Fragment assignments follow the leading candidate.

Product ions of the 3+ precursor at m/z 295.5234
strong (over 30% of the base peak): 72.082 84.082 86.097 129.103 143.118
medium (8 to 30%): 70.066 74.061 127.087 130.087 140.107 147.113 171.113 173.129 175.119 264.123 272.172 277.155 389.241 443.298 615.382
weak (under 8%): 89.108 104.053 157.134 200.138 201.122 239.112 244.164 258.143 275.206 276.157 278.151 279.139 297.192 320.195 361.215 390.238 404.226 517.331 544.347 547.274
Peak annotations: 147.113 is y1 +K, 74.061 is y1^2, 275.206 is y2 +K, 443.298 is y4 +PA, 544.347 is y5 +T, 615.382 is y6 +A, 171.113 is b2 +VA, 129.103 is y1-H2O, 130.087 is y1-NH3, 361.215 is b8-NH3^2, 143.118 is a2, 200.138 is internal-AK, 297.192 is internal-PAK, 70.066 is imm P, 72.082 is imm V, 84.082 is imm K-NH3
Interpretation: VAVATPAKK
Confidence: firm
Lower-ranked matches: n/a
Mods: none; Chemical formula: C40H73N11O11; Intensity explained: 63%; Cleavages seen: 6 of 8; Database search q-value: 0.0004; Protein's organism: Homo sapiens; Precursor neutral mass: 883.548 Da

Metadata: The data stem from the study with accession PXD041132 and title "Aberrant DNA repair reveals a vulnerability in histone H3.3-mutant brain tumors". Organism(s): Homo sapiens. The sample: strain: U2OS; material: cells (histone gel bands from total extract). Proteolytic enzyme: trypsin. The instrument was Q Exactive HF, and the fragmentation method was HCD.